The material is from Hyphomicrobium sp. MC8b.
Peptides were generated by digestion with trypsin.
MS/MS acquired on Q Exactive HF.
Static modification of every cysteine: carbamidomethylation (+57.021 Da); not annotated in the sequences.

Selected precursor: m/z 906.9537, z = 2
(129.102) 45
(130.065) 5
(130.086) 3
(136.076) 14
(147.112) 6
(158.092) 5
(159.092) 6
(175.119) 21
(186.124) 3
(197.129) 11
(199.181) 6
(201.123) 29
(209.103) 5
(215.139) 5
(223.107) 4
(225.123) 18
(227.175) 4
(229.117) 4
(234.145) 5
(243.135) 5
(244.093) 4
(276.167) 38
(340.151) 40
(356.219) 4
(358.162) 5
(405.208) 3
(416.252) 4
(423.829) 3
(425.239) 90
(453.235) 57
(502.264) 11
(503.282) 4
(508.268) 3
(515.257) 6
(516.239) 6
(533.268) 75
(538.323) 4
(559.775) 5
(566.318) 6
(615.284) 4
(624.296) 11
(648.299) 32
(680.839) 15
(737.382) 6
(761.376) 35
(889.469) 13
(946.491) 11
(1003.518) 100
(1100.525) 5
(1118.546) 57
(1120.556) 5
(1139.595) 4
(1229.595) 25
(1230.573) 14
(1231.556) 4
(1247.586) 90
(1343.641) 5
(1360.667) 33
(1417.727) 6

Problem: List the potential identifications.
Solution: [Gln->pyro-Glu]-QIDIIEDGGKIDQETR
Match probability: 99%

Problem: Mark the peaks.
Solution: y9 = 1003.518; a4 = 425.239; y11 = 1247.586; y4 = 533.268; b4 = 453.235; y10 = 1118.546; b3 = 340.151; y2 = 276.167; y6 = 761.376; y12 = 1360.667; y5 = 648.299; ID-CO internal = 201.123; y1 = 175.119; b2 = 225.123; y12²⁺ = 680.839; y7 = 889.469; y11²⁺ = 624.296; y9²⁺ = 502.264; a2 = 197.129; y8 = 946.491; y4-H2O = 515.257; II-CO internal = 199.181; b5 = 566.318; y13²⁺ = 737.382; y4-NH3 = 516.239; IE internal = 243.135; y12-NH3 = 1343.641; IE-CO internal = 215.139; IED internal = 358.162; y10-H2O = 1100.525; y1-NH3 = 158.092; y10²⁺ = 559.775; IIE internal = 356.219; DQ internal = 244.093; ID internal = 229.117; II internal = 227.175; a5 = 538.323; GK internal = 186.124; y3 = 405.208

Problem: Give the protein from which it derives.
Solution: Aspartyl/glutamyl-tRNA(Asn/Gln) amidotransferase subunit B (gatB, A0A1I7N123, Hyphomicrobium facile), residues 252 to 267.